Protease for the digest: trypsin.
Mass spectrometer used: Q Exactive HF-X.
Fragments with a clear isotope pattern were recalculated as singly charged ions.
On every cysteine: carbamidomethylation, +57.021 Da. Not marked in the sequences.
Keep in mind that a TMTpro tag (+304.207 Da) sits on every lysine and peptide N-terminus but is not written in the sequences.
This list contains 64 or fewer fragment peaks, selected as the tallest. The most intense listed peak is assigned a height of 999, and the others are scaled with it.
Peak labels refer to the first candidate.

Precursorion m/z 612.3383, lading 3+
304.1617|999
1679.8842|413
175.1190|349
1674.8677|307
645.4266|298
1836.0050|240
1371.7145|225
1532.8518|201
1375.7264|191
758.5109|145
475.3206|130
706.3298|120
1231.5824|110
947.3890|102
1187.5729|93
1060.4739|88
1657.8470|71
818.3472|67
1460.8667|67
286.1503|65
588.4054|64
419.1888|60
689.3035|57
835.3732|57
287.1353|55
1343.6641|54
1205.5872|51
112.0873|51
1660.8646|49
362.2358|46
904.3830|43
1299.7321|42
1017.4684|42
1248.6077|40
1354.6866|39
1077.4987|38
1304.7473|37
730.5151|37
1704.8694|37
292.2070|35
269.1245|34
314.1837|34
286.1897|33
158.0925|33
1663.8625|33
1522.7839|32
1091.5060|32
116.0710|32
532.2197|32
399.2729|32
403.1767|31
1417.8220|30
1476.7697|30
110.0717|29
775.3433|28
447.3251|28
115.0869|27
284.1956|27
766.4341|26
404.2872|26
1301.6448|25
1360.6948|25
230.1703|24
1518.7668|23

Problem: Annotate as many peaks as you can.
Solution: Imm-R-NH3 at 112.0873, y1-NH3 at 158.0925, y1 at 175.1190, int(LLG) at 284.1956, y2-H2O at 286.1503, y2-NH3 at 287.1353, y2 at 304.1617, b1 at 362.2358, int(MRD) at 403.1767, y3 at 419.1888, a2 at 447.3251, b2 at 475.3206, int(EMRD) at 532.2197, b3 at 588.4054, b4 at 645.4266, y5-NH3 at 689.3035, y5 at 706.3298, a5 at 730.5151, b5 at 758.5109, b11 2+ at 766.4341, y6-NH3 at 818.3472, y6 at 835.3732, y7-NH3 at 947.3890, y8-NH3 at 1060.4739, y8 at 1077.4987, y11-NH3 at 1343.6641, y11 at 1360.6948

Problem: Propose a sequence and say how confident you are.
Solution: GLLGLLEEMRDER
Confidence in the match: 0.99
Also possible: -

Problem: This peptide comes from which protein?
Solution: Myosin-6 (MYH6, P13533), residues 770 to 782 (not unique: other genes encoding it, 1).

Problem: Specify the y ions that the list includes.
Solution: y1, y2, y3, y5, y6, y8 and y11.